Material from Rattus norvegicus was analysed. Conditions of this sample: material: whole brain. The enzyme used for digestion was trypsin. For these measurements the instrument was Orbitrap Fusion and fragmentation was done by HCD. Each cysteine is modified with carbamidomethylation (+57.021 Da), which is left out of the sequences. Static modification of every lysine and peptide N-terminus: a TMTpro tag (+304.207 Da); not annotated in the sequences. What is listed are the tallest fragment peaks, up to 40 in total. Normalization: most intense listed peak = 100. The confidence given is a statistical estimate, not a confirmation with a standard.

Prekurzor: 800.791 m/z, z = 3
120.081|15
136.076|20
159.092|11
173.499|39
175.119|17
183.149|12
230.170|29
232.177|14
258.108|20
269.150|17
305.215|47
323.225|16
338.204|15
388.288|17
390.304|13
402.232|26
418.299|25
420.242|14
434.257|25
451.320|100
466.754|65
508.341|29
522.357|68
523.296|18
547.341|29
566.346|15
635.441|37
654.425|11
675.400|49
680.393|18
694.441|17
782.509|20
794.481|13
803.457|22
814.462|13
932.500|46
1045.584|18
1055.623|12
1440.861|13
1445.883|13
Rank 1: ELQQELSTLGSQFLAK
Confidence: secure, 99%
Mods: only the fixed ones | Source protein: Alpha hemoglobin stabilizing protein (Ahsp, F7F635) | Protein's organism: Rattus norvegicus | Order not fixed by the main ion series: S7-Q12
Fragment assignments: imm. F at 120.081; QE internal at 258.108; whole tag at 305.215; b1 at 434.257; y1 at 451.320; y2 at 522.357; b2 at 547.341; y3 at 635.441; b3 at 675.400; y4 at 782.509; b4 at 803.457; b5 at 932.500; b6 at 1045.584